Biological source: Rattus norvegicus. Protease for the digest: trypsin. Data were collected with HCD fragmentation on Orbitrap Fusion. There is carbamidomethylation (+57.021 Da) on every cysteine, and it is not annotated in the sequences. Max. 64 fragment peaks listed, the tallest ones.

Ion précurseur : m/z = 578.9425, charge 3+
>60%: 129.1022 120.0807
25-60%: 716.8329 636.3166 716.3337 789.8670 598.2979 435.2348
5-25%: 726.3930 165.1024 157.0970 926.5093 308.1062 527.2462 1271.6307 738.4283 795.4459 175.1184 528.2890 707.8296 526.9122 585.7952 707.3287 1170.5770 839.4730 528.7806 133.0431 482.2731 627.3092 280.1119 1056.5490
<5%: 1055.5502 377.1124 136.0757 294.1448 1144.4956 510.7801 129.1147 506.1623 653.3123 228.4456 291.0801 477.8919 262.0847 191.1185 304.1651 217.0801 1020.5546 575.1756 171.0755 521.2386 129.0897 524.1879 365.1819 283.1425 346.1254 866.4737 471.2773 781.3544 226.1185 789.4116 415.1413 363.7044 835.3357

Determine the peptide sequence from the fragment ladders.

Given a precursor m/z of 578.9425 and a charge of 3+, the neutral mass equals 1733.806 Da.

Beginning at water plus a proton (19.018), read the y ions from the C-terminus:
y1 175.1184: +156.1006 = R
y3 435.2348: +260.1164 = possibly L/I + M(+15.99), or P + Y (order not shown)
y4 598.2979: +163.0631 = Y
y5 726.3930: +128.0951 = K
y6 839.4730: +113.0800 = L/I
y7 926.5093: +87.0363 = S
y8 1055.5502: +129.0409 = E
y9 1170.5770: +115.0268 = D
y10 1271.6307: +101.0537 = T
Delta (MH+ - last y): 463.18 = an unassigned stretch

b ions read from the N-terminal end; the starting point is a proton (1.007):
b ion 157.0970: +156.0897 = possibly R, or G + V (order not shown)
b ion 304.1651: +147.0681 = F

The complement of y 1271.6307 lies 160.02 from b 304.1651: C(+57.02)

Result: <156.0897>FCTDESLKY<260.1164>R, incomplete where a mass is shown. Leu and Ile weigh the same, so both are written L.

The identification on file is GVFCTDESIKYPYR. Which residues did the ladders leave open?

GV weighs 156.090, for the gap of 156.0897.
PY weighs 260.116, for the gap of 260.1164.
Total: 1733.808 Da calculated, 1733.806 Da from the precursor.

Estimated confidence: 0.99
Matched peaks: 120.08 (imm(F)); 129.10 (a_2+); 129.11 (imm(R)); 133.04 (imm(C(cam))); 136.08 (imm(Y)); 157.10 (b_2+); 175.12 (y_1+); 217.08 (TD internal); 262.08 (CT internal); 280.11 (FC-CO internal); 304.17 (b_3+); 308.11 (FC internal); 346.13 (TDE internal); 363.70 (y_5++); 377.11 (CTD internal); 435.23 (y_3+); 477.89 (y_11+++); 526.91 (y_12+++); 527.25 (y_12+++ isotope); 585.80 (y_9++); 598.30 (y_4+); 627.31 (y_10-H2O++); 636.32 (y_10++); 707.33 (y_11-H2O++); 707.83 (y_11-H2O++ isotope); 716.33 (y_11++); 716.83 (y_11++ isotope); 726.39 (y_5+); 781.35 (y_12-NH3++); 789.87 (y_12++); 839.47 (y_6+); 926.51 (y_7+); 1055.55 (y_8+); 1056.55 (y_8+ isotope); 1170.58 (y_9+); 1271.63 (y_10+)